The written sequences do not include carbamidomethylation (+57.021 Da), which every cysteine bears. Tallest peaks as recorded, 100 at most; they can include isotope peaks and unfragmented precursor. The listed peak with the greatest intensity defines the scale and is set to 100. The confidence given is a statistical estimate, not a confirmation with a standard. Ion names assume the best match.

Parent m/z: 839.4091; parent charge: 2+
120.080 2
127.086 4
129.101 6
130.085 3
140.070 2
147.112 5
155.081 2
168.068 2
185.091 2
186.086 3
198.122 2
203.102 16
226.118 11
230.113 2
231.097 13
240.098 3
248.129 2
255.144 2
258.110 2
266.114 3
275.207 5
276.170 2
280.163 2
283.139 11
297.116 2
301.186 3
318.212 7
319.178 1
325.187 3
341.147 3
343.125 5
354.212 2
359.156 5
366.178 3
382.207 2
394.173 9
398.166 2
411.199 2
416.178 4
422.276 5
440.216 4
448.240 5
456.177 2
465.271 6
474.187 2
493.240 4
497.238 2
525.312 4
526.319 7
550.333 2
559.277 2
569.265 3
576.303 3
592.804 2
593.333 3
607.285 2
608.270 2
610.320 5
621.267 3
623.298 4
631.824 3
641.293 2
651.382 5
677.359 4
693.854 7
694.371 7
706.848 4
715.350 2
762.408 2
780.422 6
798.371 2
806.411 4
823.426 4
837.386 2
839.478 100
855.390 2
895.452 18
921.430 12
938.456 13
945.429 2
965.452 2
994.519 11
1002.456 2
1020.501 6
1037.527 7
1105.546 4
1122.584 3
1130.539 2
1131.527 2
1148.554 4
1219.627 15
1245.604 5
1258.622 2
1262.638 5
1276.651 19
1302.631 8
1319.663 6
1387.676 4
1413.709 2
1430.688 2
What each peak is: none made
Top hit: unidentified
Measured neutral mass: 1676.804 Da

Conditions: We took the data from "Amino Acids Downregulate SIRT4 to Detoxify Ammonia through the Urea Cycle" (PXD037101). This sample is of Mus musculus origin. Recorded for this sample: material: liver; extract: carbamyl-lysine peptide immunoenrichment. Peptides were generated by digestion with trypsin. Peptides were fragmented with HCD and the spectra were recorded on Orbitrap Fusion Lumos.